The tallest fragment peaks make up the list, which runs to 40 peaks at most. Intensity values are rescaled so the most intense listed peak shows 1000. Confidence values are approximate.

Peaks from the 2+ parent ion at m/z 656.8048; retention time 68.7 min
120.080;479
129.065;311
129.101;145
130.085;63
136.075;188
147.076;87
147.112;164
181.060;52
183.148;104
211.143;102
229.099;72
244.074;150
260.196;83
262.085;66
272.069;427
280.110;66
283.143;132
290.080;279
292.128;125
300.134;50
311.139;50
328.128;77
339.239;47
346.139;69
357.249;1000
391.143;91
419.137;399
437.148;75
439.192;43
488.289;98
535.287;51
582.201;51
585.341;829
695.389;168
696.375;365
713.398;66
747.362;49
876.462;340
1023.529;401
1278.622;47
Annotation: {"y1 +K": 147.112, "y2 +L": 260.196, "y3 +P": 357.249, "y4 +M": 488.289, "y5 +P": 585.341, "y6 +Q": 713.398, "y7 +Y": 876.462, "y8 +F": 1023.529, "b2 +EC(+57.02)": 290.080, "b3 +F": 437.148, "y1-H2O": 129.101, "y1-NH3": 130.085, "y3-H2O": 339.239, "y6-NH3": 696.375, "b2-H2O": 272.069, "b3-H2O": 419.137, "b4-H2O": 582.201, "a2": 262.085, "PL-CO internal": 183.148, "PL internal": 211.143, "PM internal": 229.099, "FY-CO internal": 283.143, "YQ internal": 292.128, "FY internal": 311.139, "F immonium": 120.080, "Y immonium": 136.075}
ID: EC(+57.02)FYQPMPLK
Match probability: 99%
Calculated monoisotopic mass: 1311.5992 Da
Share of listed intensity explained: 82%
Bonds covered: 8 of 9
Species: Homo sapiens
Precursor neutral mass: 1311.595 Da

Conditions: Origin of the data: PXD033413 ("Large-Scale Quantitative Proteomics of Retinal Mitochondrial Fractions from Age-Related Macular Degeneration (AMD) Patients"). The material is from Homo sapiens. The sample: material: retinal pigment epithelium, organelle-enriched fraction; clinical group: early AMD (Minnesota Grading System stage 2). Cleavage enzyme: trypsin. The measurements were made on Orbitrap Fusion Lumos.